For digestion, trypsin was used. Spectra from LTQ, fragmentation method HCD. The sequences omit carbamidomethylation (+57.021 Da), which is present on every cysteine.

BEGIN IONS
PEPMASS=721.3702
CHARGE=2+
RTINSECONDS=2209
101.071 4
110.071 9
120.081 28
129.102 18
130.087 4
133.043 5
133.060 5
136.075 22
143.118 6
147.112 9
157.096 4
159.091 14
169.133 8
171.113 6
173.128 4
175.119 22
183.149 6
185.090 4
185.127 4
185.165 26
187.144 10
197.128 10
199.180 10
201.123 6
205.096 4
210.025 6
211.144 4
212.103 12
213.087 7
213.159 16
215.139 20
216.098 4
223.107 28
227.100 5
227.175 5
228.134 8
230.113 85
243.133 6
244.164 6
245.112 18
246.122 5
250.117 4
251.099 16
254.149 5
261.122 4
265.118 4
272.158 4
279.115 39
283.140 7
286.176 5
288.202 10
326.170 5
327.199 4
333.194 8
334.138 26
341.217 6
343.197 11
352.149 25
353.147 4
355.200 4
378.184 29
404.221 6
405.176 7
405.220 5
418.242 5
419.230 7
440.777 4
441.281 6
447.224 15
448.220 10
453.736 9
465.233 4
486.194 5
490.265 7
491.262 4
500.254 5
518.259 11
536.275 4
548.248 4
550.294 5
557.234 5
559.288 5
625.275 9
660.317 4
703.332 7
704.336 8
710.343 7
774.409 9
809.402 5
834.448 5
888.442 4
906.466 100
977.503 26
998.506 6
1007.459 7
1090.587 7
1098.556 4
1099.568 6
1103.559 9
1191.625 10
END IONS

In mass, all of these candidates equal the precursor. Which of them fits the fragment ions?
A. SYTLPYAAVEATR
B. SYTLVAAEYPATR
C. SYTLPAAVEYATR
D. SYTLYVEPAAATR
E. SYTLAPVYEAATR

E, that is, SYTLAPVYEAATR. b and y ions matched to peaks: 7 for A, 7 for B, 8 for C, 8 for D and 12 for E.

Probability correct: 99%
Peak annotations:
175.119,y1
418.242,y4
710.343,y6
906.466,y8
453.736,y8++
977.503,y9
1090.587,y10
1191.625,y11
251.099,b2
352.149,b3
465.233,b4
536.275,b5
334.138,b3-H2O
447.224,b4-H2O
518.259,b5-H2O
223.107,a2
286.176,int. TLA
136.075,Imm-Y